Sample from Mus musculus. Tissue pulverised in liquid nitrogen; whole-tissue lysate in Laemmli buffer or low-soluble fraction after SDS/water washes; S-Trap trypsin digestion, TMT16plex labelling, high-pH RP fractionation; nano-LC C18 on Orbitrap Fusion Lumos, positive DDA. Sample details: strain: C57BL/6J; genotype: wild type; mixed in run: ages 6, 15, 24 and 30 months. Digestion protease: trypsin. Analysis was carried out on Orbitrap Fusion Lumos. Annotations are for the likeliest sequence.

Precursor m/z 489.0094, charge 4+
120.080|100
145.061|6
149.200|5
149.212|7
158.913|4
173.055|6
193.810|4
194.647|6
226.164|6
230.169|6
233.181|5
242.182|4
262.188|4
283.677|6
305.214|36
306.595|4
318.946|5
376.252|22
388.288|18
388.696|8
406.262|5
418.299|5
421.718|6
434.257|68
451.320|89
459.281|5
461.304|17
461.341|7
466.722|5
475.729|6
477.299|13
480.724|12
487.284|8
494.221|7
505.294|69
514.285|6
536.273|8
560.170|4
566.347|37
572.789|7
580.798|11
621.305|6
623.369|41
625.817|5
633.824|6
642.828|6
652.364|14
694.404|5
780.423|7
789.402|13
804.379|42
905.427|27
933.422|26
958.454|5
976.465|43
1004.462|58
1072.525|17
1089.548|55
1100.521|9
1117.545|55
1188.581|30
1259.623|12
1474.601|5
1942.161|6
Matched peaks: {"451.320": "y1", "226.164": "y1++", "566.347": "y2", "283.677": "y2++", "623.369": "y3", "694.404": "y4", "434.257": "b1", "505.294": "b2", "652.364": "b3", "780.423": "b4", "933.422": "b5", "1004.462": "b6", "1117.545": "b7", "1188.581": "b8", "1259.623": "b9", "487.284": "b2-H2O", "1100.521": "b7-NH3", "406.262": "a1", "477.299": "a2", "905.427": "a5", "976.465": "a6", "1089.548": "a7", "145.061": "int. GD-CO", "173.055": "int. GD", "120.080": "F immonium", "305.214": "tag ion"}
Interpretation: (tmtpro)-EAFQEALAAAGDK(tmtpro) with an aluminium ion in place of three protons (+23.958 Da) (unlocalised)
Certainty: 0.90
Protein match: Thioredoxin (Txn, P10639)
Residues: 9-21
Species: Mus musculus
Observed mass: 1952.008 Da